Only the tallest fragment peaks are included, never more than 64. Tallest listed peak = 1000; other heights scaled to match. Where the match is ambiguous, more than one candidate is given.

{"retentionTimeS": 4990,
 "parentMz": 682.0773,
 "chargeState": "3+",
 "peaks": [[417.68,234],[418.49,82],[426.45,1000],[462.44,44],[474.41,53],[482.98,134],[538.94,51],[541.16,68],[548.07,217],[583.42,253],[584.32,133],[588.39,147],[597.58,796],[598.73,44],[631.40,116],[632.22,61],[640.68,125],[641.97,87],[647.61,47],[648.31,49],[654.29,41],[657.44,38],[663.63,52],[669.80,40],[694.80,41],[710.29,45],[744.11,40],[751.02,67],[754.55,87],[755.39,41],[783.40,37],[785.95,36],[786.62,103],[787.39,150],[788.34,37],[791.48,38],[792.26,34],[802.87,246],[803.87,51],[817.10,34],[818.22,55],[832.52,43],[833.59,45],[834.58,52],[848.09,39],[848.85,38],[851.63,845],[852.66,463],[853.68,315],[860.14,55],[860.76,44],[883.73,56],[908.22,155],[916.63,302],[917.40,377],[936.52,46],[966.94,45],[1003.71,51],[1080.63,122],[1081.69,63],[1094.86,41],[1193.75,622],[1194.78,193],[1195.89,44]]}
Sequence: LVEVWRSPLIPNGPLVVR (0.99)
Backbone bonds with an ion: 7 of 17
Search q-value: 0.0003
Interpreted peaks:
y8(2+) 426.45
y9(2+) 482.98
y5 583.42
b10(2+) 597.58
y12(2+) 631.40
y7 754.55
y7 iso1 755.39
y14(2+) 802.87
y8-H2O 833.59
y8-NH3 834.58
y8 851.63
y8 iso1 852.66
y16(2+) 916.63
b9 1080.63
b9 iso1 1081.69
b10 1193.75
b10 iso1 1194.78

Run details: Conditions of this sample: material: root nodule bacteroids. Protease used: trypsin. Spectra were acquired by CID fragmentation; the instrument was LTQ Orbitrap. Fragment m/z values are accurate only to about 0.5.